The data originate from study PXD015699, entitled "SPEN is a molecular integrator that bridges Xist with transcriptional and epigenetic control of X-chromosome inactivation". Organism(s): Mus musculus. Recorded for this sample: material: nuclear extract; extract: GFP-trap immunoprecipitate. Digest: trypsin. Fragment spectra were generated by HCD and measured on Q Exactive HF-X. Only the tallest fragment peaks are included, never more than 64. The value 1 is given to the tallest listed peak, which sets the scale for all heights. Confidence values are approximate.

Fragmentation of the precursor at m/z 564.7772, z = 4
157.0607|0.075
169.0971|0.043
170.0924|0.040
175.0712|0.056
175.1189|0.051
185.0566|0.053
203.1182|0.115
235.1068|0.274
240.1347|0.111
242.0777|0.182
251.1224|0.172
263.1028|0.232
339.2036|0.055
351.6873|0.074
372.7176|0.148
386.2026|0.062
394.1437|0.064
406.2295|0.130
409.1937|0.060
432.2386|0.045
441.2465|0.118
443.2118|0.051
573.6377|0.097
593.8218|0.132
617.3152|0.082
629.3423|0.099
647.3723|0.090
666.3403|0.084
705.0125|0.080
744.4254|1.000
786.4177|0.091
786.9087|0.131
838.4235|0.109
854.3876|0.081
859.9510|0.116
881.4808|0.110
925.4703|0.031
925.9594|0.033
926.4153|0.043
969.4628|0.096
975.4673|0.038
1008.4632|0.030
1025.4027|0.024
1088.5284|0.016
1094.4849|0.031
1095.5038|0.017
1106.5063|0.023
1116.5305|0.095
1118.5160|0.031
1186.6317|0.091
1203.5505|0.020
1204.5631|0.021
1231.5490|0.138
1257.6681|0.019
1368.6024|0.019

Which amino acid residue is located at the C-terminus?
K, that is, lysine.

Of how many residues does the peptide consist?
22 amino acid residues.

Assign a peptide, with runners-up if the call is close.
GSDFMFGEKAPAHHPAAVSTAK 99%

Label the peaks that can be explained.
[(406.2295, "y4"), (647.3723, "y7"), (744.4254, "y8"), (372.7176, "y8++"), (881.4808, "y9"), (441.2465, "y9++"), (1186.6317, "y12"), (593.8218, "y12++"), (1257.6681, "y13"), (629.3423, "y13++"), (786.4177, "y16++"), (859.9510, "y17++"), (573.6377, "y17+++"), (925.4703, "y18++"), (617.3152, "y18+++"), (666.3403, "y19+++"), (432.2386, "y9-H2O++"), (242.0777, "b3-H2O"), (169.0971, "int(AP)"), (235.1068, "int(DF-CO)"), (240.1347, "int(APA)"), (263.1028, "int(DF)"), (339.2036, "int(PAAV)"), (386.2026, "int(GEKA)"), (394.1437, "int(DFM)"), (443.2118, "int(PAHH)")]

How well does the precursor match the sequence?
From the calculated m/z, 564.7771, an error of +0.2 ppm follows.

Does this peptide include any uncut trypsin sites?
1 (after K9).

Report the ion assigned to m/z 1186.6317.
The ion y12 gives the peak at m/z 1186.6317; it corresponds to the last 12 residues (PAHHPAAVSTAK), charge 1+.

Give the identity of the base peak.
That's y8 at m/z 744.4254, in other words the last 8 residues (PAAVSTAK), charge 1+.